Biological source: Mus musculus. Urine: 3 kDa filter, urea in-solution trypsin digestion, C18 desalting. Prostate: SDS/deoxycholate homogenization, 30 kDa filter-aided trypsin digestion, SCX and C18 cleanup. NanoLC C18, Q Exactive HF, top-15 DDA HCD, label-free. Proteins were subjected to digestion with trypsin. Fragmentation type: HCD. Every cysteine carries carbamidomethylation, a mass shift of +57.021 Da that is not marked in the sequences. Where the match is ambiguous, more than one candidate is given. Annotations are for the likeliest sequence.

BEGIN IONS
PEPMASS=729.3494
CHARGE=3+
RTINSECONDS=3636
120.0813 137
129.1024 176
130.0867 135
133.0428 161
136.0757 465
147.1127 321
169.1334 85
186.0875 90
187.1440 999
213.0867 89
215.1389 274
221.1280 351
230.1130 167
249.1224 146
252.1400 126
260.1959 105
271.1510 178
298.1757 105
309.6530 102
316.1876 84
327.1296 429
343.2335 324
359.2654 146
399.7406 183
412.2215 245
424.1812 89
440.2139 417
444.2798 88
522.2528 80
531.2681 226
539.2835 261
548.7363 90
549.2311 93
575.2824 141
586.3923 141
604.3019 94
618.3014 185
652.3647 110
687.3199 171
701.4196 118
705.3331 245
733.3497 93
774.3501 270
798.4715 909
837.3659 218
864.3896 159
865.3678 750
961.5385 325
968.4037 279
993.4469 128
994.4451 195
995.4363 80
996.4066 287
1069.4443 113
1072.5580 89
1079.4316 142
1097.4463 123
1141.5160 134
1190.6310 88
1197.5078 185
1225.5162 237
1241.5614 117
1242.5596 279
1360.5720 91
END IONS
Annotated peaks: y_7 = 798.4715 | b_7 = 865.3678 | Imm-Y = 136.0757 | PDN internal = 327.1296 | PDNI internal = 440.2139 | y_8 = 961.5385 | y_1 = 147.1127 | b_8 = 996.4066 | a_8 = 968.4037 | PDNIV internal = 539.2835 | b_6 = 705.3331 | b_10 = 1225.5162 | b_4 = 531.2681 | a_7 = 837.3659 | b_5 = 618.3014 | a_10 = 1197.5078 | y_7++ = 399.7406 | b_2 = 271.1510 | y_1-H2O = 129.1024 | b_6-H2O = 687.3199 | TQ internal = 230.1130 | Imm-C(cam) = 133.0428 | y_3 = 359.2654 | b_9-H2O = 1079.4316 | y_5 = 586.3923 | y_1-NH3 = 130.0867 | b_9 = 1097.4463 | y_6 = 701.4196 | PDNIVL internal = 652.3647 | y_2 = 260.1959 | b_5++ = 309.6530 | b_9++ = 549.2311 | b_7-H2O++ = 424.1812 | y_9-NH3 = 1072.5580 | PD internal = 213.0867 | y_10 = 1190.6310
Best match: RNPYSSCMTQYPDNIVLK
Match probability: 0.99
Error: -1.5 ppm
Matched intensity: 62%
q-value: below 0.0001
Organism: Mus musculus
Order not fixed by the main ion series: R1-N2, P3-Y4, N14-I15